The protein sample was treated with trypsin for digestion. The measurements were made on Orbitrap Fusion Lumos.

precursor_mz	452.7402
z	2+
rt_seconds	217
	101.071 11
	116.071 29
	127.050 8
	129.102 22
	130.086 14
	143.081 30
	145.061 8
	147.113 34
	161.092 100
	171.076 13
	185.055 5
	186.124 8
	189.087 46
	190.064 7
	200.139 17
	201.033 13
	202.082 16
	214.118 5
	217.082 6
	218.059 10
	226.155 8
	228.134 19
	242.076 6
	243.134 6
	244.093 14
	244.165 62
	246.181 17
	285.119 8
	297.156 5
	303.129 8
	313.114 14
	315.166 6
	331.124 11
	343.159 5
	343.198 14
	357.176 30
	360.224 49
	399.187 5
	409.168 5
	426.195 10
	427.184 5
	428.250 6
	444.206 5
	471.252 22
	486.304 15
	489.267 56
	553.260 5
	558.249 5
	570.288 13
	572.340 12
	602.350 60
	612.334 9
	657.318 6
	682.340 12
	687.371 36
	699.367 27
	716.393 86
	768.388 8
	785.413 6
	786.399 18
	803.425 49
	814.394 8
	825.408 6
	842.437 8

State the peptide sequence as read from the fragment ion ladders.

The precursor's neutral mass is 903.466 Da, given m/z 452.7402 and charge 2+.

y series from the C-terminal end, starting value H2O + H+ (19.018):
y1 147.113: +128.095 = K
y2 246.181: +99.068 = V
y3 360.224: +114.043 = N
y4 489.267: +129.043 = E
y5 602.350: +113.083 = L/I
y6 716.393: +114.043 = N
y7 803.425: +87.032 = S
Delta mass, final y ion to intact peptide (MH+): 101.05 = T

b ladder from the N-terminus, baseline proton = 1.007:
b2 189.087: +188.080 = possibly G + M, or S + T (order not shown)
b3 303.129: +114.042 = N

The spectrum matches TSNLENVK, whose calculated mass is 903.466 Da. The ladders do not distinguish L from I.

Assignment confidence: 99%
Annotated peaks: y1-H2O = 129.102, y1-NH3 = 130.086, y1 = 147.113, a2 = 161.092, b2-H2O = 171.076, internal NV-CO = 186.124, b2 = 189.087, internal NL-CO = 200.139, internal SN = 202.082, internal NV = 214.118, internal NL = 228.134, internal LE = 243.134, internal EN = 244.093, y2 = 246.181, b3-H2O = 285.119, internal SNL-H2O = 297.156, b3 = 303.129, internal SNL = 315.166, internal ENV = 343.159, y3-NH3 = 343.198, internal NLE = 357.176, y3 = 360.224, b4-NH3 = 399.187, internal SNLE = 444.206, y4-H2O = 471.252, y4 = 489.267, y5 = 602.350, y6-NH3 = 699.367, y6 = 716.393, y7-H2O = 785.413, y7-NH3 = 786.399, y7 = 803.425